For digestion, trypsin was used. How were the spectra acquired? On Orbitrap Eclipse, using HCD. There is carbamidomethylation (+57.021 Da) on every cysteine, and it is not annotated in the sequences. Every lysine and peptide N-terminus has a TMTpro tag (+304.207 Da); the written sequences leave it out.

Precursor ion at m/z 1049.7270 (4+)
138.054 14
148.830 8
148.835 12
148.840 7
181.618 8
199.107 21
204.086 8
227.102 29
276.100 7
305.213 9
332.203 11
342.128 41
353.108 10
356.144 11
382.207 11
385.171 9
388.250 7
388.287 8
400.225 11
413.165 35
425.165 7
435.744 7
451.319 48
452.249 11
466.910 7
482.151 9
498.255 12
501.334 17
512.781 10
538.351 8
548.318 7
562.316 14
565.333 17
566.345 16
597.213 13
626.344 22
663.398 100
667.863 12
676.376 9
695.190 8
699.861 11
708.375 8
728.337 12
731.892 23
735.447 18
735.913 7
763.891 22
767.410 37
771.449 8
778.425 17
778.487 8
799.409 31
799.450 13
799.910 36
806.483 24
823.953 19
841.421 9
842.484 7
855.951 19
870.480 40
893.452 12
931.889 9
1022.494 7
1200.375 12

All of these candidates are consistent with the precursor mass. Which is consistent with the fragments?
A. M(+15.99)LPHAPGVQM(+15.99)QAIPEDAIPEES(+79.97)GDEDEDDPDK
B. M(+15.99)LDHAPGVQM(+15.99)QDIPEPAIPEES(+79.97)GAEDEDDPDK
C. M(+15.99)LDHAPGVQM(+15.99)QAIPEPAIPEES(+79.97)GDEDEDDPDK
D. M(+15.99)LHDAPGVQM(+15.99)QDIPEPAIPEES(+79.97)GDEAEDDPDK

Option A, M(+15.99)LPHAPGVQM(+15.99)QAIPEDAIPEES(+79.97)GDEDEDDPDK. b and y ions with a match: 20 for A, 9 for B, 9 for C and 9 for D.

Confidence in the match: almost certain, 99%
Fragment assignments: 451.319: y1; 566.345: y2; 663.398: y3; 332.203: y3^2; 778.425: y4; 893.452: y5; 1022.494: y6; 452.249: b1; 565.333: b2; 799.450: b4; 400.225: b4^2; 870.480: b5; 435.744: b5^2; 512.781: b7^2; 562.316: b8^2; 626.344: b9^2; 699.861: b10^2; 763.891: b11^2; 799.409: b12^2; 855.951: b13^2; 931.889: y14-H3PO4^2; 501.334: b2-CH4SO; 735.447: b4-CH4SO; 806.483: b5-CH4SO; 771.449: a4; 842.484: a5; 199.107: internal PE-CO; 227.102: internal PE; 276.100: internal QM(+15.99); 342.128: internal PED; 356.144: internal PEE; 382.207: internal PGVQ; 413.165: internal PEDA; 695.190: internal PEES(+79.97)GD; 305.213: whole tag; 799.910: b12^2 13C